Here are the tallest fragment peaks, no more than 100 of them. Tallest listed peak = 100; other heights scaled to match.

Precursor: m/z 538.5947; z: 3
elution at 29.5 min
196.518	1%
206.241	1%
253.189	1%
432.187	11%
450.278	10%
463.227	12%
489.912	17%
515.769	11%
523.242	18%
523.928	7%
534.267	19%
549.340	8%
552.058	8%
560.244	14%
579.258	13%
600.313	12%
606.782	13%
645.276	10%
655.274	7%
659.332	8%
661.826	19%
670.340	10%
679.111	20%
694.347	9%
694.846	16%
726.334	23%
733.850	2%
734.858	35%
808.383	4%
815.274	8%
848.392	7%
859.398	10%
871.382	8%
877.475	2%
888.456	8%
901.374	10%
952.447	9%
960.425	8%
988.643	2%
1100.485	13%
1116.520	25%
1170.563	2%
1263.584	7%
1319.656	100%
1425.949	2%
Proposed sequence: FFGNLM[+15.9949]DSHVVFGK - very likely
PTMs: oxidation on M6
Chemical formula: C75H108N18O20S
Precursor error: -5.3 ppm
Share of listed intensity explained: 28%
Backbone bonds with an ion: 6 of 13
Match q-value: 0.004
Residues whose order the peaks leave open: G3-M6, D7-H9, F12-K14
Annotation: {"450.278": "y4", "549.340": "y5", "726.334": "b6", "733.850": "y13^2", "888.456": "y8", "1263.584": "b11", "1319.656": "y12"}

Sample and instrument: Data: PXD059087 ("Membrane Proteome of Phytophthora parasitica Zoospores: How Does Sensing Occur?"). Sample origin: Phytophthora nicotianae. Enzyme used for proteolysis: trypsin. Note that the instrument was timsTOF Pro.